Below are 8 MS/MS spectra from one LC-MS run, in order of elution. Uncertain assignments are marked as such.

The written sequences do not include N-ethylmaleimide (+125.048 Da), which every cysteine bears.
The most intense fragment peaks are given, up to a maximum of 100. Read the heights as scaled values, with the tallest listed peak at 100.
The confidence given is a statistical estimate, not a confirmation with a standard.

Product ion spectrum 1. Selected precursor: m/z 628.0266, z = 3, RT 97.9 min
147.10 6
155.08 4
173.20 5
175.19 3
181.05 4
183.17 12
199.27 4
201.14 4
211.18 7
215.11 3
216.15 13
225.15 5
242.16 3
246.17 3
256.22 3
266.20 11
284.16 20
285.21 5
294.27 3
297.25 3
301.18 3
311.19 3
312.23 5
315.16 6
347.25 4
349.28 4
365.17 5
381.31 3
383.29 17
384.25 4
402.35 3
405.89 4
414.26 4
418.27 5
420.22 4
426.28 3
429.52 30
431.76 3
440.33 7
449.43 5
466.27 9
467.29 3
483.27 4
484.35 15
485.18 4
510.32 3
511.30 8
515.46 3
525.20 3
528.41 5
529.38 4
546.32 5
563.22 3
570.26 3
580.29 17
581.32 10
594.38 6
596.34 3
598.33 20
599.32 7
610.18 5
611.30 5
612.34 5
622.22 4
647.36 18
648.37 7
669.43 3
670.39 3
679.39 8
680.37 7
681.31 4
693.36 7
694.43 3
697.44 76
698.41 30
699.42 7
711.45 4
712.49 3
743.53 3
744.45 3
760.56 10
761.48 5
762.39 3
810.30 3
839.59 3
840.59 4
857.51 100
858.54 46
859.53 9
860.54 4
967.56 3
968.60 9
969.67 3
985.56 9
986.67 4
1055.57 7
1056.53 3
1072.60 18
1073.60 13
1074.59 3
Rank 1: (ac)-LQVTNVLSQPLTQATVK
Confidence: 0.85
Could also be: none
Cleavages seen: 15 of 16
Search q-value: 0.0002
Taxon: Homo sapiens
Peak annotations: 857.51 = y8, 697.44 = b6, 858.54 = y8+i, 429.52 = y8²⁺, 698.41 = b6+i, 598.33 = b5, 284.16 = b2, 647.36 = y6, 1072.60 = y10, 383.29 = b3, 580.29 = b5-H2O, 484.35 = b4, 1073.60 = y10+i, 266.20 = b2-H2O, 760.56 = y7, 466.27 = b4-H2O, 985.56 = y9, 968.60 = y9-NH3, 679.39 = b6-H2O, 648.37 = y6+i, 599.32 = b5+i, 147.10 = y1, 761.48 = y7+i, 418.27 = y4, 546.32 = y5, 384.25 = b3+i, 347.25 = y3, 485.18 = b4+i, 986.67 = y9+i, 969.67 = y9-NH3+i, 246.17 = y2, 256.22 = a2

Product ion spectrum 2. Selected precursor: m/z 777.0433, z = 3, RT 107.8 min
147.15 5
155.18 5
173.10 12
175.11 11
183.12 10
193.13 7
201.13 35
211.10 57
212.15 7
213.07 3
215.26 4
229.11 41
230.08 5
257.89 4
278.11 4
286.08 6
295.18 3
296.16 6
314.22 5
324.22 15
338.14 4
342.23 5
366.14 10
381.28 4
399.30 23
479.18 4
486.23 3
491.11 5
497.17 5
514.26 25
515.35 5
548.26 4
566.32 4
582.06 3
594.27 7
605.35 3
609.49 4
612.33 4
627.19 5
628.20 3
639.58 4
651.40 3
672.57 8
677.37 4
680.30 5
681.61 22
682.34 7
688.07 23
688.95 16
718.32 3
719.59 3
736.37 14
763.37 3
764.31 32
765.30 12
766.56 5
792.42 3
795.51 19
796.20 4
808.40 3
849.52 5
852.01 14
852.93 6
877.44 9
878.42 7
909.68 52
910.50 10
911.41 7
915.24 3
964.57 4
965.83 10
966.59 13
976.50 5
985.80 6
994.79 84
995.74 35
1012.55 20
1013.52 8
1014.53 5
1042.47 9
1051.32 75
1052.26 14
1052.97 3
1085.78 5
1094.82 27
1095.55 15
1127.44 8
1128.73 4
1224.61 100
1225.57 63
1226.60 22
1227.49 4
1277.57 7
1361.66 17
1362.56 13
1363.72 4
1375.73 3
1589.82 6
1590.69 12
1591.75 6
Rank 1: (ac)-VSLGIDICHPDTFSYPIER
Confidence: 0.90
Could also be: none
Cleavages seen: 14 of 18
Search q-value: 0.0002
Taxon: Homo sapiens
Peak annotations: 1224.61 = y10, 994.79 = y16²⁺, 1051.32 = y17²⁺, 1225.57 = y10+i, 211.10 = b2-H2O, 909.68 = y14²⁺, 229.11 = b2, 201.13 = a2, 764.31 = y6, 1094.82 = y18²⁺, 514.26 = y4, 399.30 = b4, 681.61 = y11²⁺, 1012.55 = y8, 795.51 = y12²⁺, 1361.66 = y11, 324.22 = b3-H2O, 852.01 = y13²⁺, 1362.56 = y11+i, 765.30 = y6+i, 175.11 = y1, 965.83 = y15²⁺, 1042.47 = y17-NH3²⁺ or y17-H2O²⁺, 672.57 = y11-H2O²⁺, 286.08 = y2-H2O, 1589.82 = y12, 515.35 = y4+i, 342.23 = b3, 381.28 = b4-H2O, 677.37 = y5

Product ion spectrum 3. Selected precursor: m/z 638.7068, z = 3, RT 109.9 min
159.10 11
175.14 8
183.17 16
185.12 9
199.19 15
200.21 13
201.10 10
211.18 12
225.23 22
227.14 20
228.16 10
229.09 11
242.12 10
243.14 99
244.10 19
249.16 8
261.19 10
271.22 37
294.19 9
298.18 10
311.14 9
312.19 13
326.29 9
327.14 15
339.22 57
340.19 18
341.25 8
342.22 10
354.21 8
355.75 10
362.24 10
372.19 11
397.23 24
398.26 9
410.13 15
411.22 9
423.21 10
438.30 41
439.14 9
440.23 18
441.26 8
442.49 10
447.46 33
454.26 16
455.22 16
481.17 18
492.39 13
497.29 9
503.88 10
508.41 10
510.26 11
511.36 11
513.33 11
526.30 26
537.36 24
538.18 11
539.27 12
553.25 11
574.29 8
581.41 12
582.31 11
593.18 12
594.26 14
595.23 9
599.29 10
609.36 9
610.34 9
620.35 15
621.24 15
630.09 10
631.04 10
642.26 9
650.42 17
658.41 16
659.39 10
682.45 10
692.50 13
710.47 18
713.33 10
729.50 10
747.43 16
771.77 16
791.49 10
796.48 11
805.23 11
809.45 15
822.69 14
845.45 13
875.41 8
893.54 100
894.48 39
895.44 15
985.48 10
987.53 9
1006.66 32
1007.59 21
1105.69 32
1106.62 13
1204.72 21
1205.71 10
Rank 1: (ac)-DITPLQVVLPNTALHLK
Confidence: 0.75
Could also be: none
Peak annotations: 893.54 = y8, 243.14 = a2, 438.30 = y8-H2O²⁺, 894.48 = y8+i, 271.22 = b2, 447.46 = y8²⁺, 1006.66 = y9, 1105.69 = y10, 397.23 = y3, 1204.72 = y11, 1007.59 = y9+i, 710.47 = b6, 809.45 = b7, 822.69 = y15²⁺, 492.39 = y4-H2O, 1106.62 = y10+i, 581.41 = y5, 372.19 = b3, 510.26 = y4, 796.48 = y7, 791.49 = b7-H2O, 1205.71 = y11+i, 503.88 = y9²⁺, 682.45 = y6, 398.26 = y3+i, 354.21 = b3-H2O

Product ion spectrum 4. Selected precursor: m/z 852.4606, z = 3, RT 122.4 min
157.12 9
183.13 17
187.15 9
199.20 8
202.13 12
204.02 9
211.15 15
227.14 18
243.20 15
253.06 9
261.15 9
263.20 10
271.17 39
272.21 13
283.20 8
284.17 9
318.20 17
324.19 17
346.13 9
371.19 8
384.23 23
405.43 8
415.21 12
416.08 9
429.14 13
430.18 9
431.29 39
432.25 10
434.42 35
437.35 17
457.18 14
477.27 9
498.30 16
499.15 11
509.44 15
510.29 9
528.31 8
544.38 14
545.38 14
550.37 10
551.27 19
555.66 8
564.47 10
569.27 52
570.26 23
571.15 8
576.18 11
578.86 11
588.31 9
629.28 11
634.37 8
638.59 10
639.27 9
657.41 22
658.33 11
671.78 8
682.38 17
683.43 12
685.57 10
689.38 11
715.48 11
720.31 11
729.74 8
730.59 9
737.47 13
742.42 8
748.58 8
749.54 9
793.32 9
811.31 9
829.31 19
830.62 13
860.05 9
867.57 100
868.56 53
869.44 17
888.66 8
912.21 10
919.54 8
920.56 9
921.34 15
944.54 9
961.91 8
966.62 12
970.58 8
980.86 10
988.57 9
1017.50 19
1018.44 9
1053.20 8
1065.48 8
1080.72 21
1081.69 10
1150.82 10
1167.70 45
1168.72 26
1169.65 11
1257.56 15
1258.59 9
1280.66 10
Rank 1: (ac)-VELNALM(ox)TDETISNVPILILGNK
Confidence: 0.90
Could also be: none
Cleavages seen: 15 of 22
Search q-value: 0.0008
Peak annotations: 867.57 = y8, 868.56 = y8+i, 569.27 = b5, 1167.70 = y11, 271.17 = b2, 431.29 = y4, 434.42 = y8²⁺, 1168.72 = y11+i, 570.26 = b5+i, 384.23 = b3, 657.41 = y6, 1080.72 = y10, 551.27 = b5-H2O, 1017.50 = a9, 318.20 = y3, 682.38 = b6, 498.30 = b4, 1257.56 = b11-H2O, 243.20 = y2-H2O or a2, 544.38 = y5, 966.62 = y9, 658.33 = y6+i, 1081.69 = y10+i, 638.59 = b11²⁺, 432.25 = y4+i, 1258.59 = b11-H2O+i, 261.15 = y2

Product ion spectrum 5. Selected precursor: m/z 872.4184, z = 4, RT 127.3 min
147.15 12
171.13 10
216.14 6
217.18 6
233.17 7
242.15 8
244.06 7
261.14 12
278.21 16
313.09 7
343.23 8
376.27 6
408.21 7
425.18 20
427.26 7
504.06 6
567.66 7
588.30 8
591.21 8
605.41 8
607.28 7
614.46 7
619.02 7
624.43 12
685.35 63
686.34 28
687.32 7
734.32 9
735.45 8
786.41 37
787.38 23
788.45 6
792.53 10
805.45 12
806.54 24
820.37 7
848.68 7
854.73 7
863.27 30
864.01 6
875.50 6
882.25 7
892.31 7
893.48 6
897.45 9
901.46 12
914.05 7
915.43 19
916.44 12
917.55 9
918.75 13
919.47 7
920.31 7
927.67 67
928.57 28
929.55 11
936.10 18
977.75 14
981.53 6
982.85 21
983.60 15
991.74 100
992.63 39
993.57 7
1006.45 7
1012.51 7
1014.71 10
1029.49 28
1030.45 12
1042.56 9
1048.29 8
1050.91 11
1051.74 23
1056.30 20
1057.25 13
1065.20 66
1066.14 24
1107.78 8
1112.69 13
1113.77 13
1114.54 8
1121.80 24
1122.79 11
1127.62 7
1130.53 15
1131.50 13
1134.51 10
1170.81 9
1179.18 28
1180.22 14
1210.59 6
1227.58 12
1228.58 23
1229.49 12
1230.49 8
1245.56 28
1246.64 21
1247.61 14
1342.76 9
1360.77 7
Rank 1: (ac)-KASFEEASNQLINHIEQFLDTNETPYFMK
Confidence: 0.85
Could also be: none
Cleavages seen: 25 of 28
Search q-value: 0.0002
Taxon: Homo sapiens
Peak annotations: 991.74 = b17²⁺, 927.67 = b16²⁺, 1065.20 = b18²⁺, 685.35 = y5, 786.41 = y6, 863.27 = b15²⁺, 1029.49 = y8, 686.34 = y5+i, 1179.18 = b20²⁺, 1245.56 = y10, 806.54 = b14²⁺, 1121.80 = b19²⁺, 1228.58 = y10-NH3, 1246.64 = y10+i, 425.18 = y3, 915.43 = y7, 278.21 = y2, 1130.53 = y9, 918.75 = y23³⁺ or b16-H2O²⁺, 1131.50 = y9+i, 1229.49 = y10-NH3+i, 147.15 = y1, 805.45 = b7, 1227.58 = y10-H2O, 624.43 = b11²⁺, 916.44 = y7+i, 1030.45 = y8+i, 261.14 = y2-NH3, 1134.51 = b10, 171.13 = b1, 897.45 = y7-H2O, 734.32 = b6, 343.23 = y5²⁺, 588.30 = y4, 242.15 = b2, 605.41 = b5, 408.21 = y3-NH3, 1006.45 = b9, 1360.77 = b12, 1012.51 = y8-NH3, 892.31 = b8

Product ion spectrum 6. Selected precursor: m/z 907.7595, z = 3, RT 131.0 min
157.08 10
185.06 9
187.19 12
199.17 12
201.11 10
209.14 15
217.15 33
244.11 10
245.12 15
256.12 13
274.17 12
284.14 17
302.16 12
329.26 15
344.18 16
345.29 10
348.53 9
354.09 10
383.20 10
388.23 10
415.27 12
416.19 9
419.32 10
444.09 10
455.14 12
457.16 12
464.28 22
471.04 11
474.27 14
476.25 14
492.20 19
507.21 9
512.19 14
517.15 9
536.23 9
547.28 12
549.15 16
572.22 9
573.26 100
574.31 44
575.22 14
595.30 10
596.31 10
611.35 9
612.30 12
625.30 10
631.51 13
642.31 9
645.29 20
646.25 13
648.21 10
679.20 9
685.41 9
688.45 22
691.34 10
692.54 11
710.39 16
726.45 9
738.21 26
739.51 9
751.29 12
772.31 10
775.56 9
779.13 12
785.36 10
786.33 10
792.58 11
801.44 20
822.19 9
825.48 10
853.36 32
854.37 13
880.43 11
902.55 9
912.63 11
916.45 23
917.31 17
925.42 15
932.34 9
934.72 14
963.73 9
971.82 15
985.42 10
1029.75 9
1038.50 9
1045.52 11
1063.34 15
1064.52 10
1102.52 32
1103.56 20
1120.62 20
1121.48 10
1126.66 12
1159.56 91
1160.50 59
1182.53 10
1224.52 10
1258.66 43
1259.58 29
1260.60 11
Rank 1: Q(deam)PPWCDPLGPFVVGGEDLDPFGPR
Confidence: 0.90
Could also be: none
Cleavages seen: 10 of 23
Taxon: Homo sapiens
Peak annotations: 573.26 = y5, 1159.56 = y11, 1160.50 = y11+i, 574.31 = y5+i, 1258.66 = y12, 1102.52 = y10, 853.36 = b6, 1259.58 = y12+i, 916.45 = y8, 688.45 = y6, 1103.56 = y10+i, 492.20 = b4-H2O, 917.31 = y8+i, 329.26 = y3, 209.14 = b2-H2O, 476.25 = y4, 854.37 = b6+i, 199.17 = a2, 1045.52 = y9, 932.34 = b7-H2O

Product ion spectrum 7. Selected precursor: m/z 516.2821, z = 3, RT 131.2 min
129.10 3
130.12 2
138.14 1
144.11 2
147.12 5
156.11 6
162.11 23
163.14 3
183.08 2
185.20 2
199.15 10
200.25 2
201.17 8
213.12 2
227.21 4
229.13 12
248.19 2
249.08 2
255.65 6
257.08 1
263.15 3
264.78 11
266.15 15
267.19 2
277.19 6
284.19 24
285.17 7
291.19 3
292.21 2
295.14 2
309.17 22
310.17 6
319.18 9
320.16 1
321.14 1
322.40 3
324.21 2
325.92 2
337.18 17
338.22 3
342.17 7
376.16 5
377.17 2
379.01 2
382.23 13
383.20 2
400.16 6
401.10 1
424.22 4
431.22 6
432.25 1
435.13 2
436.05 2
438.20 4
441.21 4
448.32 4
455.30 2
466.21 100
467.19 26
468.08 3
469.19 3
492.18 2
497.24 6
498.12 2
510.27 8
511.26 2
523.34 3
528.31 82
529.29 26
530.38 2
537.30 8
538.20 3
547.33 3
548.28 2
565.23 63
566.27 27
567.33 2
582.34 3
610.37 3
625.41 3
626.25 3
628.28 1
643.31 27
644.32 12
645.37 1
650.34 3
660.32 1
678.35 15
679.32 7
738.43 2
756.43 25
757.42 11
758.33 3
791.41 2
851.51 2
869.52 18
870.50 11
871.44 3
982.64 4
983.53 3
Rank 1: (ac)-FFEVILIDPFHK
Confidence: 0.90
Could also be: none
Cleavages seen: 10 of 11
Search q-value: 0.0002
Taxon: Homo sapiens
Peak annotations: 466.21 = b3, 528.31 = y4, 565.23 = b4, 643.31 = y5, 566.27 = b4+i, 529.29 = y4+i, 467.19 = b3+i, 756.43 = y6, 284.19 = y2, 162.11 = a1, 309.17 = a2, 869.52 = y7, 337.18 = b2, 678.35 = b5, 266.15 = y2-H2O, 644.32 = y5+i, 264.78 = y4²⁺, 757.42 = y6+i, 870.50 = y7+i, 319.18 = b2-H2O, 537.30 = a4, 431.22 = y3, 147.12 = y1, 438.20 = a3, 982.64 = y8, 625.41 = y5-H2O, 547.33 = b4-H2O, 129.10 = y1-H2O, 983.53 = y8+i, 432.25 = y3+i

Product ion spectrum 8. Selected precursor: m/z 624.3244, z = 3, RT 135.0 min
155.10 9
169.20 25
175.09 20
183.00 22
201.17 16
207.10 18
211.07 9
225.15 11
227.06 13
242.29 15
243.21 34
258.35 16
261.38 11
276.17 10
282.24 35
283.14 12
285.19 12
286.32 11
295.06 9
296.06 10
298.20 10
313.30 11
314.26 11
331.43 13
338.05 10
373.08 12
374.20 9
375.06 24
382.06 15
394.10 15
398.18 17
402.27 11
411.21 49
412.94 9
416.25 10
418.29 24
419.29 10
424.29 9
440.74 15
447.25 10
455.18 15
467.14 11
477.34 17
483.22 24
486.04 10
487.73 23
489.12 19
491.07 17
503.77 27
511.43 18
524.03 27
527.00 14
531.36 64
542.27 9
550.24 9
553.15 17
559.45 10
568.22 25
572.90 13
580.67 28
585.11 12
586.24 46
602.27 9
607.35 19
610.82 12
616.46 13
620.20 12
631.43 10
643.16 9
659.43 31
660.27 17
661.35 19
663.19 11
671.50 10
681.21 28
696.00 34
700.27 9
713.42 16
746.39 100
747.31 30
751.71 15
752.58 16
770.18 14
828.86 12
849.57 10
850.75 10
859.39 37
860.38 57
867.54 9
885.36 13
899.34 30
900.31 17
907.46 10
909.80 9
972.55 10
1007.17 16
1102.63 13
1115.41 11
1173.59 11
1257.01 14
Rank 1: (ac)-EAMDPIAELLSQLSGVR
Confidence: 0.90
Could also be: none
Cleavages seen: 10 of 16
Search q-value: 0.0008
Peak annotations: 746.39 = y7, 531.36 = y5, 586.24 = b5, 859.39 = y8, 243.21 = b2, 659.43 = y6, 747.31 = y7+i, 899.34 = b8, 568.22 = b5-H2O, 418.29 = y4, 175.09 = y1, 489.12 = b4, 660.27 = y6+i, 900.31 = b8+i, 225.15 = b2-H2O, 972.55 = y9

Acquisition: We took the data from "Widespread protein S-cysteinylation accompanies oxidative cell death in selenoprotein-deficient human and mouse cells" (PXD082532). The study covers Homo sapiens and Mus musculus. In situ TCA precipitation, lysis with NEM thiol blocking, acetone re-precipitation, in-gel trypsin digestion; C18 nanoLC 130-min gradient, Orbitrap Fusion Lumos with FAIMS (-40/-55/-70 V), DDA with HCD and ion-trap MS2. For digestion, trypsin was used. Note that the data were acquired on Orbitrap Fusion Lumos with HCD fragmentation. Fragment tolerance: 0.5 m/z.